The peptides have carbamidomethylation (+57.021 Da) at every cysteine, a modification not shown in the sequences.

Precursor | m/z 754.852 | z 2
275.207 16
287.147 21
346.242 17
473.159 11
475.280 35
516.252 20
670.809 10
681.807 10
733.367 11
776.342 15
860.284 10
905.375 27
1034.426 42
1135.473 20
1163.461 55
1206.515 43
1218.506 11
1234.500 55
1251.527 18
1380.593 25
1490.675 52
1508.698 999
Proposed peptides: {"FRPDMEEEEAKK": 0.99}
PTMs: none | Elemental formula: C64H101N17O23S | Share of listed intensity explained: 88% | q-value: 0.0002 | Source protein: Proteasome subunit beta type-7 (Psmb7, P70195) | Protein positions: 185-196 | Taxon: Mus musculus | Stretches of unproven order: F1-D4, M5-E6
Marked peaks: 275.207: y2 | 346.242: y3 | 475.280: y4 | 733.367: y6 | 516.252: b4 | 776.342: b6 | 905.375: b7 | 1034.426: b8 | 1163.461: b9 | 1234.500: b10 | 681.807: b11++ | 287.147: b2-NH3 | 1135.473: a9 | 1508.698: precursor

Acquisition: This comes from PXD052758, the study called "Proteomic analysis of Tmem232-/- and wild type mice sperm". Origin (species): Mus musculus. Conditions of this sample: material: sperm from caudal epididymis; time: 8 weeks old; multiplexed genotypes: Tmem232 knockout and wild type. Protease: trypsin. The experiment used timsTOF Pro as its mass spectrometer. Processing: isotope clusters collapsed and converted to charge 1; other peaks left as measured.